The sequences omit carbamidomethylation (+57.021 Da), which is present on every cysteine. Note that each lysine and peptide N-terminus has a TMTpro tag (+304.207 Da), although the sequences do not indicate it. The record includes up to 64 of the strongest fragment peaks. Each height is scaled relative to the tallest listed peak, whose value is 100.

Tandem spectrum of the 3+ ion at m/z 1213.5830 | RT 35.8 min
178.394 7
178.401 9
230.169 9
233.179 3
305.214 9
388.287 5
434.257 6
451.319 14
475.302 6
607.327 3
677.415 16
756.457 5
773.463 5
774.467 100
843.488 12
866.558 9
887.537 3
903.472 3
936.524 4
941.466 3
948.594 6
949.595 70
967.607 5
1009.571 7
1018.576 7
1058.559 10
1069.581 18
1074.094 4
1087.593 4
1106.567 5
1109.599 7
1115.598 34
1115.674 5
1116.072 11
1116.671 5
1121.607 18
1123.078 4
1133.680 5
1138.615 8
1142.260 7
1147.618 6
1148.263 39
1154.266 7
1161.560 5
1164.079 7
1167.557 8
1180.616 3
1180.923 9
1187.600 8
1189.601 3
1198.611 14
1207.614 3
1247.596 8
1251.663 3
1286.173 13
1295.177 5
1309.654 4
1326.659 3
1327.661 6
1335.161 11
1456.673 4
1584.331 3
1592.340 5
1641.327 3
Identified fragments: 451.319 y1 | 677.415 y3 | 774.467 y4 | 941.466 y5 | 1167.557 y7 | 434.257 b1 | 866.558 b2 | 756.457 y4-H2O | 843.488 y5-H3PO4 | 1069.581 y7-H3PO4 | 1327.661 y9-H3PO4 | 1247.596 y16-H3PO4^2+ | 949.595 b3-H3PO4 | 475.302 b3-H3PO4^2+ | 607.327 b5-H3PO4^2+ | 936.524 b8-H3PO4^2+ | 1058.559 b10-H3PO4^2+ | 1123.078 b11-H3PO4^2+ | 1187.600 b12-H3PO4^2+ | 1180.923 p-H3PO4^3+ | 903.472 internal-PKEED | 305.214 tag ion
Best hit: EKT(+79.97)PS(+79.97)PKEEDEEPES(+79.97)PPEK
Est. probability: 95%
Mods: phosphorylation on T3, phosphorylation on S5 and phosphorylation on S15
Molecular formula: C124[13C]28H247N26[15N]8O60P3
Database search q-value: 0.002
Organism: Homo sapiens
Order not shown by the fragments: T3-E12, P13-E14, P17-E18

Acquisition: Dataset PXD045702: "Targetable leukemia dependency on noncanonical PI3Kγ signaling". Origin (species): Homo sapiens. Protease used: trypsin. Data were collected with HCD fragmentation on Orbitrap Fusion Lumos.